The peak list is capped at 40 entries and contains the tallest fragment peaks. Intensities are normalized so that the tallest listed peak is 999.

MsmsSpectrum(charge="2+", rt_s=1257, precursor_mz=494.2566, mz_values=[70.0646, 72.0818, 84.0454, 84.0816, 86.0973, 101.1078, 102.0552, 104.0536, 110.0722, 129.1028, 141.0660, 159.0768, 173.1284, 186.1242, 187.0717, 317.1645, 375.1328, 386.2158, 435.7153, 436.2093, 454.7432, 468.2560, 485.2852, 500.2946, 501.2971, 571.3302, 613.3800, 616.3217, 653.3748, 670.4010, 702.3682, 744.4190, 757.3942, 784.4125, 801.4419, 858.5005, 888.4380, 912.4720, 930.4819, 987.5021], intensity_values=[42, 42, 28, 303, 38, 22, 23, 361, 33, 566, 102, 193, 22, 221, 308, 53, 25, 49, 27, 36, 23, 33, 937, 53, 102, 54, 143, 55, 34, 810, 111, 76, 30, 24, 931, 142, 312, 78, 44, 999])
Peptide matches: {"GEMGKPRNV": "99%"}
Modified residues: none
Chemical formula: C40H70N14O13S
Share of listed intensity explained: 76%
Bond coverage: 6 of 8
Protein match: GDP-mannose 4,6 dehydratase (GMDS, O60547)
Protein positions: 17-25
Stretches of unproven order: P6-N8
Ion assignments:
mz,ion
987.5021,precursor
485.2852,y4
801.4419,y7
670.4010,y6
104.0536,imm M
187.0717,b2
84.0816,imm K-NH3
186.1242,int. GK
159.0768,a2
613.3800,y5
912.4720,y8-H2O
317.1645,int. MGK
930.4819,y8
70.0646,imm P
72.0818,imm V
653.3748,y6-NH3
468.2560,y4-NH3
84.0454,imm E-H2O
435.7153,b8 2+
375.1328,b4
784.4125,y7-NH3
102.0552,imm E
101.1078,imm K

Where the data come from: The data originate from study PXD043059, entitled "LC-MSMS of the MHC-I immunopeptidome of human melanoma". Sample origin: Homo sapiens. Enzyme field: none; sample not digested. What were the spectra measured on? orbitrap.